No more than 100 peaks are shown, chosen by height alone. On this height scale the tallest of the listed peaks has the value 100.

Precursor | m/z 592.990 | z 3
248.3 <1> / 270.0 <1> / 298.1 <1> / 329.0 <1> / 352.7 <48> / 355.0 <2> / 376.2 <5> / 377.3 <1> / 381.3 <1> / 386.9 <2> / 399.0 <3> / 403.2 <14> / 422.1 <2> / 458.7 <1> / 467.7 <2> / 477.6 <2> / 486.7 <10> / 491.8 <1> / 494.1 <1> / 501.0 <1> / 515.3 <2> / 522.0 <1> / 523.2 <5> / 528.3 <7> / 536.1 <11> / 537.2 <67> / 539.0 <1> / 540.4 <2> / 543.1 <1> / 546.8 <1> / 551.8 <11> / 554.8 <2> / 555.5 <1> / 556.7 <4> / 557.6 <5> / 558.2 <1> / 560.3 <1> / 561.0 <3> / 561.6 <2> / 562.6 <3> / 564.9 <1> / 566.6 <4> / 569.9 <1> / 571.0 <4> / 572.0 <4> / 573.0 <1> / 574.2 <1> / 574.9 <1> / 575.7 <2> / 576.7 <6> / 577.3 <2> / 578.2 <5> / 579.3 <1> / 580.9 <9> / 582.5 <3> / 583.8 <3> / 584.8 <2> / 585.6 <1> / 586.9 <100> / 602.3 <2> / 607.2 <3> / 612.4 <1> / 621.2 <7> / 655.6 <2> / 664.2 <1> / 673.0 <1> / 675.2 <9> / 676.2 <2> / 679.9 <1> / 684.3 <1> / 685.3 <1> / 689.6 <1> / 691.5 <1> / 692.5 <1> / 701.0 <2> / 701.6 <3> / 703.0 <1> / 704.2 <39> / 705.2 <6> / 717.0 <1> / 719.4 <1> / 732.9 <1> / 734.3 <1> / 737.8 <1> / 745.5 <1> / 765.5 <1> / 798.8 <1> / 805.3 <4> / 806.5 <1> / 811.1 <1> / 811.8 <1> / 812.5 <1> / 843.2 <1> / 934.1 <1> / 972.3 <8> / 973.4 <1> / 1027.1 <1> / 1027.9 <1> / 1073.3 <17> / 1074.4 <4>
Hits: {"[+229.1629]-SISGTPAETPAC[+57.0215]K[+229.1629]": "confident, 99%"}
Mods: a TMT 6/10/11-plex tag on the N-terminus, carbamidomethylation on C12 and a TMT 6/10/11-plex tag on K13 | Chemical formula: C70[13C]8H131N17[15N]2O25S | Theoretical neutral mass: 1775.9493 Da | Explained intensity: 73% | Backbone bonds with an ion: 7 of 12 | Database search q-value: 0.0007 | Protein match: HECT domain E3 ubiquitin protein ligase 4 (Hectd4, E9Q2E4) | Protein positions: 1496-1508 | Organism: Mus musculus | Neutral mass: 1775.948 Da
Explained peaks:
- 376.2: y1
- 536.1: y2
- 607.2: y3
- 704.2: y4
- 352.7: y4++
- 805.3: y5
- 403.2: y5++
- 467.7: y6++
- 551.8: y8++
- 675.2: b5
- 972.3: b8
- 486.7: b8++
- 1073.3: b9
- 537.2: b9++
- 621.2: b11++
- 477.6: b8-H2O++
- 576.7: b10-H2O++
- 586.9: precursor-H2O+++
- 377.3: y1 iso1
- 676.2: b5 iso1
- 705.2: y4 iso1
- 806.5: y5 iso1
- 973.4: b8 iso1
- 1074.4: b9 iso1

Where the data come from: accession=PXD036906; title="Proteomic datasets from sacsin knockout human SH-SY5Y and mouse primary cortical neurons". Sample organism: Mus musculus. Enzymatic digestion was performed using trypsin. Ion dissociation was performed by CID. Low-resolution MS/MS; allow 0.5 m/z on fragment masses.